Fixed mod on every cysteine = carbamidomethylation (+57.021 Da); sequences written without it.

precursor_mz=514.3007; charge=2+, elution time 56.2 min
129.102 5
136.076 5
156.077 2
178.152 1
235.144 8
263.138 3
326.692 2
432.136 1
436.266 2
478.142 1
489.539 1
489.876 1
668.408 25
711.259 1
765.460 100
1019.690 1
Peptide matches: {"VYPPVRPSL": 0.90}
Calculated mass: 1026.5862 Da | Precursor mass error: +0.6 ppm | Share of listed intensity explained: 88% | Bonds covered: 2 of 8 | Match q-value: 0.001 | Neutral mass: 1026.587 Da | Order not shown by the fragments: V1-Y2, P4-L9
Fragment annotation:
m/z 136.076: imm. Y
m/z 235.144: a2
m/z 263.138: b2
m/z 668.408: y6
m/z 765.460: y7

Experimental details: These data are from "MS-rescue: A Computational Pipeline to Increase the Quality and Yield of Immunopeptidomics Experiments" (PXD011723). Sample: Homo sapiens. A protease was not used on the sample before the peptides were measured. The data come from Orbitrap Fusion Lumos.